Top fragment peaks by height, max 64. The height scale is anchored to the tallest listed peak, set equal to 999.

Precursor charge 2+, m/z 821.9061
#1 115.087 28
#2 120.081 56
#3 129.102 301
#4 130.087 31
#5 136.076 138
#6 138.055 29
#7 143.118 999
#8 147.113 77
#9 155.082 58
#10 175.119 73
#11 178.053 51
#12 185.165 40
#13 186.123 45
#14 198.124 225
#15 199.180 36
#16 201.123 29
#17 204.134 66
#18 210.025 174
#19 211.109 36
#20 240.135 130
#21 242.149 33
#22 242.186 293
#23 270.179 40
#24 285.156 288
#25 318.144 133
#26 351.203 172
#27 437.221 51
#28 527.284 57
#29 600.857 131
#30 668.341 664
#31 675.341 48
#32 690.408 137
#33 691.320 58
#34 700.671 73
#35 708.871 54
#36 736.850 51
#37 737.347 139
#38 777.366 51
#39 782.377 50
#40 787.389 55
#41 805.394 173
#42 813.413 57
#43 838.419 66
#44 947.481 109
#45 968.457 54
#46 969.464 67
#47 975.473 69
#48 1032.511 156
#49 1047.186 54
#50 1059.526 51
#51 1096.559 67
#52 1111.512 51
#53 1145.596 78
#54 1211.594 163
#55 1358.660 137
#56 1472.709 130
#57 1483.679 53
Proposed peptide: [Carbamidomethyl]-INFDKYHPGYFGK (prob. 0.85)
Chemical formula: C79H107N19O20 | Calculated mass: 1641.7940 Da | Mass error: +2.2 ppm | From protein: Large ribosomal subunit protein uL15 (RPL27A, P46776) | Location: 43-55 | Protein's organism: Homo sapiens | Neutral mass: 1641.798 Da | Order taken from the database: P8-Y10
Peak annotations: 143.118 [a(1)], 668.341 [y(6)], 129.102 [y(1)-H2O], 285.156 [b(2)], 805.394 [y(7)], 351.203 [y(3)], 1211.594 [y(10)], 136.076 [immonium Y], 1358.660 [y(11)], 318.144 [PGY internal], 1472.709 [y(12)], 147.113 [y(1)], 975.473 [b(7)], 1096.559 [y(9)], 204.134 [y(2)], 838.419 [b(6)], 155.082 [PG internal], 120.081 [immonium F], 968.457 [y(8)], 736.850 [y(12)^2+], 1111.512 [b(9)-H2O], 675.341 [b(5)], 186.123 [y(2)-H2O], 130.087 [y(1)-NH3]

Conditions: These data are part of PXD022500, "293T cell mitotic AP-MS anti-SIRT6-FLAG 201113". Taxonomy: Homo sapiens. Recorded for this sample: strain: HEK293T; material: cells; treatment: paclitaxel (mitotic arrest); time: mitosis; medium: DMEM with 10% fetal bovine serum; extract: anti-FLAG immunoprecipitation, in-gel digest. Cleaved with trypsin. Peptides were fragmented with HCD and the spectra were recorded on Q Exactive HF.